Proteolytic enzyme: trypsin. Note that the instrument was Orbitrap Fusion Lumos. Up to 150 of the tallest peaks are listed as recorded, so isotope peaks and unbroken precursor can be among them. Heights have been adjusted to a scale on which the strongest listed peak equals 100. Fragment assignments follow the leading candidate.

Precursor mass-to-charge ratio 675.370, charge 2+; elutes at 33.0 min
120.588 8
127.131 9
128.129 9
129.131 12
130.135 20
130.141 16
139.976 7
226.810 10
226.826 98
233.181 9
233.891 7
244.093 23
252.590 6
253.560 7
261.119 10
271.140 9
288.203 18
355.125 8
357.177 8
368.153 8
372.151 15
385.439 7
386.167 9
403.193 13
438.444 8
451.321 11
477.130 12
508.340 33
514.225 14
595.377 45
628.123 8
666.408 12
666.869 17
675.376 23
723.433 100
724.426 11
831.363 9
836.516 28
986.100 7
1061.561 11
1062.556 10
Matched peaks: y1 451.32, y2 508.34, y3 595.38, y4 666.41, y5 723.43, y6 836.52, b3 271.14, b4 386.17, b5 514.23, b4-H2O 368.15, int QD 244.09, int DQI 357.18, int QDQ 372.15, reporter 127.13, reporter 128.13, reporter 129.13, reporter 130.14, reporter 130.14
Matches:
1. AAQDQIGASGK[TMTpro] - 99%
Modified residues: a TMTpro tag on K11
Elemental formula: C50[13C]7H97N15[15N]2O20
Calculated mass: 1348.7271 Da
Bonds covered: 8 of 10
Organism: Bdellovibrio bacteriovorus
Observed mass: 1348.725 Da
Residues the ladder does not order: A1-Q3